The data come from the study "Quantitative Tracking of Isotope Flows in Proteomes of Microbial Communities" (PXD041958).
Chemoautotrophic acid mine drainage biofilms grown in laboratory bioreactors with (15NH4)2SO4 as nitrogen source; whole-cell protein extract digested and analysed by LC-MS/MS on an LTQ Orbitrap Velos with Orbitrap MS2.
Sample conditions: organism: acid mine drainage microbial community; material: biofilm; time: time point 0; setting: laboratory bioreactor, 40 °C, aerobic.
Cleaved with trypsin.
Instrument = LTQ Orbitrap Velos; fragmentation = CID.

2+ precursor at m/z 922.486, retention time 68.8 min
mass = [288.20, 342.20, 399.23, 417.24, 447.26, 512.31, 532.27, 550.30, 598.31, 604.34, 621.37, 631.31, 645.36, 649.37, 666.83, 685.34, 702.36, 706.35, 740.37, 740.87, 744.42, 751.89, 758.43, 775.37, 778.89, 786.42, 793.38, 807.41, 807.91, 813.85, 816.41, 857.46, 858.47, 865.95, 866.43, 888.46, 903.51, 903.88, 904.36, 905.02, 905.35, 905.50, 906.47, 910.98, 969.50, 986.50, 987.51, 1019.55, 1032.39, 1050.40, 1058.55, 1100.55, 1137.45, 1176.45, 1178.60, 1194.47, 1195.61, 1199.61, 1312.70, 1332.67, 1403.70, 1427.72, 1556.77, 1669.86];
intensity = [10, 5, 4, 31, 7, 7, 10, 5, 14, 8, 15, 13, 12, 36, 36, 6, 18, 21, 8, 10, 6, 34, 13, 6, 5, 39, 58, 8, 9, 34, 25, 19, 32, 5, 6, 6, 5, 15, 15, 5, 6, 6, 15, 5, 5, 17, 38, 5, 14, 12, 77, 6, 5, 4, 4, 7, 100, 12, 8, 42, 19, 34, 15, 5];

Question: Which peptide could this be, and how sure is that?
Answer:
1. IVEVAHHAENVLN(deam)Q(deam)LR, secure

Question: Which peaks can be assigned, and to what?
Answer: 1195.61 y10 | 1058.55 y9 | 1332.67 y11 | 786.42 b7 | 987.51 y8 | 649.37 b6 | 666.83 y11++ | 751.89 y13++ | 1427.72 b13 | 858.47 y7 | 417.24 y3 | 816.41 y14++ | 1403.70 y12 | 857.46 b8 | 702.36 y12++ | 986.50 b9 | 621.37 a6 | 1556.77 b14 | 598.31 y10++ | 758.43 a7 | 645.36 y5 | 1199.61 b11 | 532.27 y4 | 288.20 y2 | 807.91 y14-NH3++ | 1312.70 b12 | 807.41 y14-H2O++ | 512.31 b5 | 744.42 y6 | 1100.55 b10 | 969.50 y8-H2O | 778.89 b14++ | 1669.86 b15 | 865.95 y15++ | 342.20 b3

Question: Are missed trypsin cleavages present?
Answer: None were missed.

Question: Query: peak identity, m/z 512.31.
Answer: The ion b5 accounts for m/z 512.31: the first 5 residues (IVEVA), charge 1+.